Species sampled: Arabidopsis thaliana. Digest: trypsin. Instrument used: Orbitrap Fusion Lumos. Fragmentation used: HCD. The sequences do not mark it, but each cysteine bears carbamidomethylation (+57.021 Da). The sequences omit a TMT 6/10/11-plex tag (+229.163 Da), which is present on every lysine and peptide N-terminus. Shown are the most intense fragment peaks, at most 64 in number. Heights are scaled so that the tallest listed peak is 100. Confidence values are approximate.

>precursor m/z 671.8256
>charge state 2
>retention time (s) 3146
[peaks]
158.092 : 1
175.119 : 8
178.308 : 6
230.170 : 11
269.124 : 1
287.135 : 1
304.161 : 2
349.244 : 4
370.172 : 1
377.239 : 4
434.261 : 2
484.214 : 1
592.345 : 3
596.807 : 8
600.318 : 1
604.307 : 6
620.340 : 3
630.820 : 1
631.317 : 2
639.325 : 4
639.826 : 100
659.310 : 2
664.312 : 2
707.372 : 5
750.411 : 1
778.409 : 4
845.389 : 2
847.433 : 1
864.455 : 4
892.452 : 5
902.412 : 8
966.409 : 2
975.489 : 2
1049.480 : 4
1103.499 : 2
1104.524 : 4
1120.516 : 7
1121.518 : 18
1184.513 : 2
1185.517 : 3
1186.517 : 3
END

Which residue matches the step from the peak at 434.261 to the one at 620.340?
Difference 186.079, in line with tryptophan (W) (residue mass 186.079).

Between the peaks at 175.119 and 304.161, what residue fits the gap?
A difference of 129.042 is observed; it matches glutamate (E), residue mass 129.043.

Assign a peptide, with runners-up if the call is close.
FGWSANM[Oxidation]ER (prob. 0.99)

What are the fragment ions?
175.12  y1
304.16  y2
966.41  y8
377.24  b1
434.26  b2
620.34  b3
707.37  b4
778.41  b5
892.45  b6
158.09  y1-NH3
287.14  y2-NH3
659.31  y6-CH4SO
845.39  y7-CH4SO
902.41  y8-CH4SO
975.49  b7-CH4SO
349.24  a1
592.35  a3
750.41  a5
864.46  a6
639.83  parent-CH4SO²⁺
230.17  tag ion

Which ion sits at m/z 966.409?
mz=966.409; ion=y8; description=the last 8 residues (GWSANMER), charge 1+

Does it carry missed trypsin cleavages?
Count: 0.

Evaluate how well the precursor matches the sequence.
From the calculated m/z, 671.8242, an error of +2.1 ppm follows.